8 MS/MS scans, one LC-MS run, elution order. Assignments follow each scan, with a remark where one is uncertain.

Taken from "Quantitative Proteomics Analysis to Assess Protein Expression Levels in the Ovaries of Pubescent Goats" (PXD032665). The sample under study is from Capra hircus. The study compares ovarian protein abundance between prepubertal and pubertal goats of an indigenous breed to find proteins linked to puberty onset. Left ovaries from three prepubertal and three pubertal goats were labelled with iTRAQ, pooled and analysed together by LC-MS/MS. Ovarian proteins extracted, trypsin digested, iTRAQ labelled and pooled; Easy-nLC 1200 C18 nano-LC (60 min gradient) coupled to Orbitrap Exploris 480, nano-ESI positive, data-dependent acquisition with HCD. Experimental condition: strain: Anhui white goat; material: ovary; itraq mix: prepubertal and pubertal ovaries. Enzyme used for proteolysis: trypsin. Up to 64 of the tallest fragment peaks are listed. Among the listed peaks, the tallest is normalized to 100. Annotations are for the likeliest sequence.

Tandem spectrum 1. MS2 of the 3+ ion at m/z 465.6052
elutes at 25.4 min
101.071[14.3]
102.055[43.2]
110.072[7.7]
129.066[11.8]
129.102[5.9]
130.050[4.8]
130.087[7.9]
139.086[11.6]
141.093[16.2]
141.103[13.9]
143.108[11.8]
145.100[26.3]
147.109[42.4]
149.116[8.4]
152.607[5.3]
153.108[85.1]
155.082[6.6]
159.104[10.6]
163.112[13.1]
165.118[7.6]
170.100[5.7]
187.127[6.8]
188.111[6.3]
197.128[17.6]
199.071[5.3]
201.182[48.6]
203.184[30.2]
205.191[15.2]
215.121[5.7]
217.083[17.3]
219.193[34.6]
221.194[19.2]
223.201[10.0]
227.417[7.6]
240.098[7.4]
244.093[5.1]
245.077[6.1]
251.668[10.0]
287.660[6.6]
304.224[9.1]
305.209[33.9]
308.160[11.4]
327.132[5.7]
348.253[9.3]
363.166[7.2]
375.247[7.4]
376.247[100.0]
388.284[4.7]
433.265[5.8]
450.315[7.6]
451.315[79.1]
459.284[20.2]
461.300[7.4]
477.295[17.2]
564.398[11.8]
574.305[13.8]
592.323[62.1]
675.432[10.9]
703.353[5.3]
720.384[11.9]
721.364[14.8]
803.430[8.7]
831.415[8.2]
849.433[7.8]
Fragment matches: no assignments
Proposed sequence: no reliable match

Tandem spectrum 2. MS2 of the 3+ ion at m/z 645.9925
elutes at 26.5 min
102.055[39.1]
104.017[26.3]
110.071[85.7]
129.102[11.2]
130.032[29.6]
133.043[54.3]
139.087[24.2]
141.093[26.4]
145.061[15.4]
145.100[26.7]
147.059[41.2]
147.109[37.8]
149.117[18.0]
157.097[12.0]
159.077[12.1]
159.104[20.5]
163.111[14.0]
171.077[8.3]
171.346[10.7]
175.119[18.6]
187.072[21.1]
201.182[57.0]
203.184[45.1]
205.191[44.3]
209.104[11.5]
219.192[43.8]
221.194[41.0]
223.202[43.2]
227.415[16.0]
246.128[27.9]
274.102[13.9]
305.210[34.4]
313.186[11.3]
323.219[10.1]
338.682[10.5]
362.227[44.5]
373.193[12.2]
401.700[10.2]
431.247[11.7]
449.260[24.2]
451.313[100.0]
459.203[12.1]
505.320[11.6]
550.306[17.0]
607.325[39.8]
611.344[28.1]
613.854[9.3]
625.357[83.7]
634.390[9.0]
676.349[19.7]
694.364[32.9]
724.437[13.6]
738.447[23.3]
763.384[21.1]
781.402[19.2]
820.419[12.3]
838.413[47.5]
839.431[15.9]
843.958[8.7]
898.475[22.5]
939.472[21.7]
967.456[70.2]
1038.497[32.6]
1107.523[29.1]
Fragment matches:
- 102.055: Imm-E
- 133.043: Imm-C(cam)
- 274.102: internal-SGE
- 305.210: tag ion
- 313.186: y2++
- 362.227: b1+
- 431.247: b2-H2O+
- 449.260: b2+
- 451.313: y1+
- 550.306: b3+
- 607.325: b4+
- 625.357: y2+
- 676.349: b5-H2O+
- 694.364: b5+
- 738.447: y3+
- 763.384: b6-H2O+
- 781.402: b6+
- 820.419: b7-H2O+
- 838.413: b7+
- 898.475: y4+
- 967.456: b8+
- 1038.497: b9+
Proposed sequence: (itraq8)-GSTGSSGEAC(cam)LC(pam)K(itraq8)
Estimated probability: 90%
Backbone bonds with an ion: 12 of 12
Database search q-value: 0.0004

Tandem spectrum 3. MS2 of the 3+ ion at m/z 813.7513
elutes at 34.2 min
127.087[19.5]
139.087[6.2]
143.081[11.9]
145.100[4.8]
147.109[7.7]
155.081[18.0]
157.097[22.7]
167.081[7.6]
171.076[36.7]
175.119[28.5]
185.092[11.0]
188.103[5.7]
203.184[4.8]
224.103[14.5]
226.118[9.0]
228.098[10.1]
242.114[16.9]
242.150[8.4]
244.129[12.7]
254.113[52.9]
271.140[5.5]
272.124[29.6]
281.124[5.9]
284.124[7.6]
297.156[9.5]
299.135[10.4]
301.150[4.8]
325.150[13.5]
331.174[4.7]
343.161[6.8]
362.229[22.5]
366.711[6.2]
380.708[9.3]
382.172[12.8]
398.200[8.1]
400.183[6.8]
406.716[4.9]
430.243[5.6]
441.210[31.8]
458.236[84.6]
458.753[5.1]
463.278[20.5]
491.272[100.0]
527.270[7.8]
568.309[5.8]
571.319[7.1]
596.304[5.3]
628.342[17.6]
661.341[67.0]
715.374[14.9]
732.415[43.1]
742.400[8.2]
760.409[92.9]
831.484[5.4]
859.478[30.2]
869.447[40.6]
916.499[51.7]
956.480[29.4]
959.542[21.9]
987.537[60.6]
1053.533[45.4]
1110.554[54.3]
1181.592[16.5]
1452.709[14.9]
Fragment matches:
- 127.087: internal-GP-CO
- 143.081: internal-P(ox)G-CO
- 155.081: internal-GP
- 157.097: internal-GV
- 171.076: internal-P(ox)G
- 175.119: y1+
- 185.092: internal-AP(ox)
- 226.118: internal-AGP
- 242.114: internal-GAP(ox)
- 254.113: internal-P(ox)GT-H2O
- 272.124: internal-P(ox)GT
- 284.124: internal-PGE
- 299.135: internal-GAP(ox)G
- 343.161: internal-AP(ox)GT
- 398.200: y8-NH3++
- 400.183: internal-P(ox)GTAG
- 406.716: y8++
- 441.210: y4-NH3+
- 458.236: y4+
- 463.278: a2+
- 491.272: b2+
- 527.270: y11++
- 571.319: y5+
- 628.342: y6+
- 661.341: b4+
- 715.374: y7+
- 732.415: a5+
- 742.400: b5-H2O+
- 760.409: b5+
- 831.484: a6+
- 859.478: b6+
- 869.447: y9+
- 916.499: b7+
- 956.480: y10+
- 959.542: a8+
- 987.537: b8+
- 1053.533: y11+
- 1110.554: y12+
- 1181.592: y13+
- 1452.709: y16+
Proposed sequence: (itraq8)-GEP(ox)GVVGAP(ox)GTAGPSGPSGLPGER
Estimated probability: 75%

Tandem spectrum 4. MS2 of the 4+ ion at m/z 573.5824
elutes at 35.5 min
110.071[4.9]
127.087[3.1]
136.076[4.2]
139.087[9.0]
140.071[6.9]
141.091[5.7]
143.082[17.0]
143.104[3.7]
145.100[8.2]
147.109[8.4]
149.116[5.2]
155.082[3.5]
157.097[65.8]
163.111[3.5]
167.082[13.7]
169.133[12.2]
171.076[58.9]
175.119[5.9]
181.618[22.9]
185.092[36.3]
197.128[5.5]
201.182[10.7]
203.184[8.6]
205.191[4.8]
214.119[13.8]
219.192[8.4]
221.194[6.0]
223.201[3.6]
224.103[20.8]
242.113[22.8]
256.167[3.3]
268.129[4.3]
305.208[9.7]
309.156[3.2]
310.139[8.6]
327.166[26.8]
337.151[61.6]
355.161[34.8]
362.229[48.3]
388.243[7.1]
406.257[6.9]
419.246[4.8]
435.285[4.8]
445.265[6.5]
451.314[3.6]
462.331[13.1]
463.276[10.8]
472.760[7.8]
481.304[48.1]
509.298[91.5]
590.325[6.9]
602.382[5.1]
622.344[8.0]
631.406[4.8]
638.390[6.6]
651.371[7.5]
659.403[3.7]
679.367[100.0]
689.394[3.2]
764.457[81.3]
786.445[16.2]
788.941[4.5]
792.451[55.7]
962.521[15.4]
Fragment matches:
- 175.119: y1+
- 406.257: b1+
- 590.325: y5+
- 602.382: b3+
- 689.394: y6+
- 786.445: y7+
- 788.941: y11++
Proposed sequence: (itraq8)-TPVIDAD(cam)K(itraq8)PVSSQLR
Estimated probability: 20%
Alternatives: (itraq8)-TPVID(cam)ADK(itraq8)PVSSQLR (20%)
Localization is not certain.

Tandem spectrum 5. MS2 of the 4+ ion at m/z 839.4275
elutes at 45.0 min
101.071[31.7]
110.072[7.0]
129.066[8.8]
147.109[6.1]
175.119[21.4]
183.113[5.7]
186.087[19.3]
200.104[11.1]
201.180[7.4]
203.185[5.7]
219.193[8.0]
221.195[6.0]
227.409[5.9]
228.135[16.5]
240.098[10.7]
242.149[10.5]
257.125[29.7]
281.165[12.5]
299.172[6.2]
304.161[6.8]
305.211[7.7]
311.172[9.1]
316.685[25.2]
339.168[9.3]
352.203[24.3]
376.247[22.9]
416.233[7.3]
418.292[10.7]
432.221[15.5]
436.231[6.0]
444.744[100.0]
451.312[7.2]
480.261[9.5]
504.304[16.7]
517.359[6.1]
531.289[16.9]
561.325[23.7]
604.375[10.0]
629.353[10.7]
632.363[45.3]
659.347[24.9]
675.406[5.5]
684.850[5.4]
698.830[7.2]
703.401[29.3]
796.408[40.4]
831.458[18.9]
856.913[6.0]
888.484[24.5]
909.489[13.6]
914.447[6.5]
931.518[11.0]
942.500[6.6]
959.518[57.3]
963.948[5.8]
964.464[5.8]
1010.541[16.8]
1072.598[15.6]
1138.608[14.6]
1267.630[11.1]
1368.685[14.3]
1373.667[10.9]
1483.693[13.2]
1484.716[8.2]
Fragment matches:
- 101.071: Imm-Q
- 110.072: Imm-H
- 129.066: internal-GA
- 175.119: y1+
- 186.087: internal-QG
- 200.104: internal-AQ
- 228.135: internal-QV
- 242.149: internal-IQ
- 257.125: internal-QGA
- 299.172: internal-IQG
- 304.161: y2+
- 305.211: tag ion
- 376.247: b1+
- 432.221: y3+
- 504.304: b2+
- 531.289: y4+
- 561.325: b3+
- 604.375: a4+
- 632.363: b4+
- 659.347: y5+
- 675.406: a5+
- 684.850: y11++
- 703.401: b5+
- 796.408: y6+
- 831.458: b6+
- 856.913: y14++
- 888.484: b7+
- 909.489: y7+
- 942.500: b8-NH3+
- 959.518: b8+
- 963.948: y16++
- 1010.541: y8+
- 1072.598: b9+
- 1138.608: y9+
- 1267.630: y10+
- 1368.685: y11+
- 1483.693: y12+
Proposed sequence: (itraq8)-AQGAAQGAIQGAVVDTQDTEQTLHQVQER selected as M+1
Estimated probability: 98%
Backbone bonds with an ion: 23 of 28
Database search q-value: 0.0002

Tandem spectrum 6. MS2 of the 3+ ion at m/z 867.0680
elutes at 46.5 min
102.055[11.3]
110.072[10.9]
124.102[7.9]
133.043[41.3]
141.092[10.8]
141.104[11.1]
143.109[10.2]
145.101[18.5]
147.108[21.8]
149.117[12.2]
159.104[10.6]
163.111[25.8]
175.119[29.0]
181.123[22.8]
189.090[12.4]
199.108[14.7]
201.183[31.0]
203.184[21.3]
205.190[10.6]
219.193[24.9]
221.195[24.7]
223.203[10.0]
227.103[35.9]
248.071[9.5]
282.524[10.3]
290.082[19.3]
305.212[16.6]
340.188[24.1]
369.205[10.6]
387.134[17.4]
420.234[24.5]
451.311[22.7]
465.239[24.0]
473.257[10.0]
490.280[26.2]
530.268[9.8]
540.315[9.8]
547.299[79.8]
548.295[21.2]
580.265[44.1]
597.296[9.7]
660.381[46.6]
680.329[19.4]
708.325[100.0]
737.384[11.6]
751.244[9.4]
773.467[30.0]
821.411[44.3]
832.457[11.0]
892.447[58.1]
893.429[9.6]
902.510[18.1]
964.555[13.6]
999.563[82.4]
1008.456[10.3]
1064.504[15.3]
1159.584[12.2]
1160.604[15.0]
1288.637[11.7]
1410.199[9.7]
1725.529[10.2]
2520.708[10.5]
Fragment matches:
- 102.055: Imm-E
- 133.043: Imm-C(cam)
- 175.119: y1+
- 199.108: internal-PE-CO
- 227.103: internal-PE
- 248.071: internal-SC(cam)
- 290.082: internal-C(cam)E
- 305.212: tag ion
- 340.188: internal-PEL
- 387.134: internal-EC(cam)P
- 465.239: b1+
- 473.257: y4-NH3+
- 490.280: y4+
- 530.268: y5-NH3+
- 547.299: y5+
- 580.265: b2+
- 660.381: y6+
- 680.329: a3+
- 708.325: b3+
- 773.467: y7+
- 821.411: b4+
- 892.447: b5+
- 902.510: y8+
- 999.563: y9+
- 1064.504: b7+
- 1159.584: y10+
- 1288.637: y11+
Proposed sequence: (itraq8)-C(cam)DQIAN(deam)GSC(cam)EC(cam)PELLGPAFR
Estimated probability: 85%
Alternatives: (itraq8)-C(cam)DQIANGSC(cam)EC(cam)PELLGPAFR selected as M+1 (5%)
Deamidation and a 13C precursor both add about 1 Da.
Backbone bonds with an ion: 15 of 19

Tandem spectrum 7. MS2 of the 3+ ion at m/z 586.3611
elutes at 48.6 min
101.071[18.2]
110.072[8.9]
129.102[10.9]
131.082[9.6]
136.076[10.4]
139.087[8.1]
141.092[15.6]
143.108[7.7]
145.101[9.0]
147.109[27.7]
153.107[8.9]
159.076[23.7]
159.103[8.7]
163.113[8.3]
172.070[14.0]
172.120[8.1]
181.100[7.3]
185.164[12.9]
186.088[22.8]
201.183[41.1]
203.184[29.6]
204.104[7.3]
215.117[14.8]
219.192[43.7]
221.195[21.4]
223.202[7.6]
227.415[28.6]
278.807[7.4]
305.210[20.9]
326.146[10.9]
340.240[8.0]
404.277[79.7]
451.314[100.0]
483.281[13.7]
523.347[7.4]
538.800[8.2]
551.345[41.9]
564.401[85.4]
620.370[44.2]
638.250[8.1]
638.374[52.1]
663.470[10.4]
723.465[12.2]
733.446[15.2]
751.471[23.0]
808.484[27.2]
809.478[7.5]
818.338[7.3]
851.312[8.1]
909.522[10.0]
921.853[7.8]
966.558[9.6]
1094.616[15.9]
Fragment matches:
- 101.071: Imm-Q
- 131.082: internal-GT-CO
- 159.076: internal-GT
- 186.088: internal-GQ
- 305.210: tag ion
- 404.277: b1+
- 451.314: y1+
- 523.347: a2+
- 551.345: b2+
- 564.401: y2+
- 620.370: b3-H2O+
- 638.374: b3+
- 663.470: y3+
- 723.465: a4+
- 733.446: b4-H2O+
- 751.471: b4+
- 808.484: b5+
- 909.522: b6+
- 966.558: b7+
- 1094.616: b8+
Proposed sequence: (itraq8)-VFSLGTGQVIK(itraq8)
Estimated probability: 99%
Backbone bonds with an ion: 10 of 10
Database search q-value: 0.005

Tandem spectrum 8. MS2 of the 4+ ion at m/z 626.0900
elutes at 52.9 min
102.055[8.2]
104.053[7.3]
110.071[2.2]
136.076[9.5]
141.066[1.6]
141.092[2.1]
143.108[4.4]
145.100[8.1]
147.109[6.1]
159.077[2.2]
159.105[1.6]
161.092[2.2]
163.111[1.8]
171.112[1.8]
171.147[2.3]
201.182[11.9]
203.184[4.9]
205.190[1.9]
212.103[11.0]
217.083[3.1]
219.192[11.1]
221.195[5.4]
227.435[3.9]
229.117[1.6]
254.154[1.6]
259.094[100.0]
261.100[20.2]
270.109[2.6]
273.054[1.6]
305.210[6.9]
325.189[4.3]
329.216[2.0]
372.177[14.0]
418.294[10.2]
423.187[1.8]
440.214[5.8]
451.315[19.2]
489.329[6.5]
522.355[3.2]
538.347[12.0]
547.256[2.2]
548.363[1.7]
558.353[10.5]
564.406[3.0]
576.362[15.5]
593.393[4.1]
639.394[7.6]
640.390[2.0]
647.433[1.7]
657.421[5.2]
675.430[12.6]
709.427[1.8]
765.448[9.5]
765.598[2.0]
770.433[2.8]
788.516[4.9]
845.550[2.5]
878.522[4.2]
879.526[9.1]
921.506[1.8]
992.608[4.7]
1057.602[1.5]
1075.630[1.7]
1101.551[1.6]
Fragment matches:
- 102.055: Imm-E
- 104.053: Imm-M
- 305.210: tag ion
- 418.294: b1+
- 440.214: internal-PNLD
- 451.315: y1+
- 489.329: b2+
- 538.347: y2+
- 548.363: a3+
- 558.353: b3-H2O+
- 576.362: b3+
- 639.394: y3+
- 647.433: a4+
- 657.421: b4-H2O+
- 675.430: b4+
- 770.433: y4+
- 788.516: b5+
- 1075.630: b8+
Proposed sequence: (itraq8)-LASVLGTEPNLDSEMTSK(itraq8) selected as M+1
Estimated probability: 95%
Backbone bonds with an ion: 10 of 17
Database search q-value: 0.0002